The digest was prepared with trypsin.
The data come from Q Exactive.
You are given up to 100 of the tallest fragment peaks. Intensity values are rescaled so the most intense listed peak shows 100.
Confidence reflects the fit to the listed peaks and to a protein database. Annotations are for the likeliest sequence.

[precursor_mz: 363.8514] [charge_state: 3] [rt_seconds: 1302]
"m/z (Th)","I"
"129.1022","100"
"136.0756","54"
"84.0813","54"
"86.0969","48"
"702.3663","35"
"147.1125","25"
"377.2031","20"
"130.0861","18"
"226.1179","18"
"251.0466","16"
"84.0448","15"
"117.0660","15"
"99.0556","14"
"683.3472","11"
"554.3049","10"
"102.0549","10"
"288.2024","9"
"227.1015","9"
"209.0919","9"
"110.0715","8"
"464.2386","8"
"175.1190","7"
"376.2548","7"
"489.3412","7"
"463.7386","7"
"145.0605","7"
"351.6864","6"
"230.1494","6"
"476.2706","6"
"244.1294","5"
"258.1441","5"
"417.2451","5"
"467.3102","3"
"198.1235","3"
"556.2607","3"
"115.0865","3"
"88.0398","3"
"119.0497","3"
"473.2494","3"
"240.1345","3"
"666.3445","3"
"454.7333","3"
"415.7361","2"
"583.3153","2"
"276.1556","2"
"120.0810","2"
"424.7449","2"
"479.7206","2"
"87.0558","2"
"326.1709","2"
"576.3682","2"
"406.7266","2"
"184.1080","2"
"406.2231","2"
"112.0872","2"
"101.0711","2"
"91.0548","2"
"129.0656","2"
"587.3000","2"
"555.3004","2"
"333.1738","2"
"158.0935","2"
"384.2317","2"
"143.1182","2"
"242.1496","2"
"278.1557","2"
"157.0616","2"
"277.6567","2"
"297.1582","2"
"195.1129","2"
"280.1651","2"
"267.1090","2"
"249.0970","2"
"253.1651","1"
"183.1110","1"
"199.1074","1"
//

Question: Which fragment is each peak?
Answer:
Imm-E-H2O 84.0448
Imm-K-NH3 84.0813
Imm-D 88.0398
Imm-E 102.0549
a2+ 117.0660
y1-H2O+ 129.1022
y1-NH3+ 130.0861
b2+ 145.0605
y1+ 147.1125
y2-H2O+ 258.1441
y2+ 276.1556
int(PEV) 326.1709
y6++ 351.6864
y3+ 377.2031
y7-H2O++ 406.7266
y7++ 415.7361
y8-H2O++ 464.2386
y8++ 473.2494
y4+ 476.2706
int(PEVTE) 556.2607
y5-H2O+ 587.3000
y6+ 702.3663

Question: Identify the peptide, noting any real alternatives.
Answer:
- GSDKPEVTEK | 0.99

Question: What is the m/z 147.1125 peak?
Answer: Ion y1+ is the peak at m/z 147.1125: the last residue (K), charge 1+.

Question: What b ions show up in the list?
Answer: b2.